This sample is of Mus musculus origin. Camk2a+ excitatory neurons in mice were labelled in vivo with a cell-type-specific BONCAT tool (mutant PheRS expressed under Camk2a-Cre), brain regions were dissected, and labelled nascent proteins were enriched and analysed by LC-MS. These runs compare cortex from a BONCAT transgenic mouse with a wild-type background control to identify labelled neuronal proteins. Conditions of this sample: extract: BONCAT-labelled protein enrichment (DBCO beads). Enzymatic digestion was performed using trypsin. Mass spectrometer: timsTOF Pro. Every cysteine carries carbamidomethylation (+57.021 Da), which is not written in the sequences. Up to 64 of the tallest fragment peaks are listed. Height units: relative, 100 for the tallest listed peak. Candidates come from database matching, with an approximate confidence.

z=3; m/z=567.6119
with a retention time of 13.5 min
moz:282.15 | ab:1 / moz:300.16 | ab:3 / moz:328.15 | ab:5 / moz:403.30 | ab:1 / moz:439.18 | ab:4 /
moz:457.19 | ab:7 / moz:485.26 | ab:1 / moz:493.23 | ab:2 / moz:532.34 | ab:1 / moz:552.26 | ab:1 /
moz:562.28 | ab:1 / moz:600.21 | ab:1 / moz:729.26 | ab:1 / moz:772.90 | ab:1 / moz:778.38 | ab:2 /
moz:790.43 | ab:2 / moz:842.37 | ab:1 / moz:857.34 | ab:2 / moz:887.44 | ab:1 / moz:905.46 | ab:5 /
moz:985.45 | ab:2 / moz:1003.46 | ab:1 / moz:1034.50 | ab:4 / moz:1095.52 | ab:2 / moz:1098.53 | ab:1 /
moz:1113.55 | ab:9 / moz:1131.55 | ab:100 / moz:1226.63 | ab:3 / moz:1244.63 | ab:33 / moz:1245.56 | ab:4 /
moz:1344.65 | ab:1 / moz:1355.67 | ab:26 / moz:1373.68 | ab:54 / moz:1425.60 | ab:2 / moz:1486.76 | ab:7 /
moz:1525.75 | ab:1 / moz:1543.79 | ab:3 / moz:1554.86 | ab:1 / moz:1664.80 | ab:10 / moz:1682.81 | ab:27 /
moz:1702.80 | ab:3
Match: [Formyl]-EGLELPEDEEEKKK
Confidence in the match: leaning
Also possible: nothing close
Observed mass: 1699.814 Da
Fragment assignments: y(9) at 1131.55, y(11) at 1373.68, y(10) at 1244.63, y(11)-18 at 1355.67, y(9)-18 at 1113.55, y(12) at 1486.76, b(4) at 457.19, y(7) at 905.46, b(3) at 328.15, b(4)-18 at 439.18, y(8) at 1034.50, y(10)-18 at 1226.63, y(13) at 1543.79, a(3) at 300.16, y(6) at 790.43, y(13)-18 at 1525.75, y(7)-18 at 887.44, int(PEDEEE) at 729.26, b(5)-18 at 552.26, y(4) at 532.34, int(PEDEE) at 600.21, y(3) at 403.30